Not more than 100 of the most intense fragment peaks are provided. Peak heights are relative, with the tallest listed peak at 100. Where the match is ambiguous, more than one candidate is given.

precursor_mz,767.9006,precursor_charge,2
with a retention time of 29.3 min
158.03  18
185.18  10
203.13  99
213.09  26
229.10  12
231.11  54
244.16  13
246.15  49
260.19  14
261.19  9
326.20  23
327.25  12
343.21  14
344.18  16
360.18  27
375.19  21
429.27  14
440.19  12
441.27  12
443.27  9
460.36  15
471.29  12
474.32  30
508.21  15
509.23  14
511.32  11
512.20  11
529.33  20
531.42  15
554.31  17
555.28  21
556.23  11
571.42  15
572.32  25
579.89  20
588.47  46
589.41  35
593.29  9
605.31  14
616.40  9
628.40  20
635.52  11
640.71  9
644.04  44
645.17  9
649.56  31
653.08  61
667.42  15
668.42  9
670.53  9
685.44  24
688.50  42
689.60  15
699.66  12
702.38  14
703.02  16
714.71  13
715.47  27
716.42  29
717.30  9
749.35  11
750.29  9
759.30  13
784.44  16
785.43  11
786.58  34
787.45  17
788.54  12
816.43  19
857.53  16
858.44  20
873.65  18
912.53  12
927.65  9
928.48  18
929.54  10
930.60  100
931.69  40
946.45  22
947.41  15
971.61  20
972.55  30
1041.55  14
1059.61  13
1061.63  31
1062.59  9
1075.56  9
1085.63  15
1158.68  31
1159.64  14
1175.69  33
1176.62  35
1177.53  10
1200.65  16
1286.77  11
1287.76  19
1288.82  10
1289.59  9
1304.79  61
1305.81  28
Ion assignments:
246.15 → y2 +VK
460.36 → y4 +TI
589.41 → y5 +E
688.50 → y6 +V
816.43 → y7 +K
873.65 → y8 +G
930.60 → y9 +G
1061.63 → y10 +M
531.42 → y10 2+
1175.69 → y11 +N
588.47 → y11 2+
1304.79 → y12 +E
653.08 → y12 2+
231.11 → b2 +MV
360.18 → b3 +E
474.32 → b4 +N
605.31 → b5 +M
946.45 → b9
1075.56 → b10 +E
1176.62 → b11 +T
571.42 → y5-H2O
213.09 → b2-H2O
928.48 → b9-H2O
203.13 → a2
702.38 → y13 2+ or b7-NH3
1158.68 → y11-NH3 or b11-H2O
689.60 → y6 13C
929.54 → b9-H2O 13C
931.69 → y9 13C
947.41 → b9 13C
1062.59 → y10 13C
1177.53 → b11 13C
1305.81 → y12 13C
Hits:
1. MVENMGGKVETIVK	0.99
Modified residues: none
Formula: C65H115N17O21S2
Calculated monoisotopic mass: 1533.7895 Da
Precursor mass error: -1.8 ppm
Matched intensity: 50%
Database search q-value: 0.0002
Measured neutral mass: 1533.787 Da

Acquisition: Sample details: organism: enrichment culture (Acetobacterium wieringae and Comamonas sp.); material: cells; medium: H2/bicarbonate minimal medium; treatment: isoprene; time: 10 days. Peptides were generated by digestion with trypsin. Fragment spectra were generated by HCD and measured on Orbitrap Fusion Lumos. MS2 resolution: low (0.5 m/z tolerance).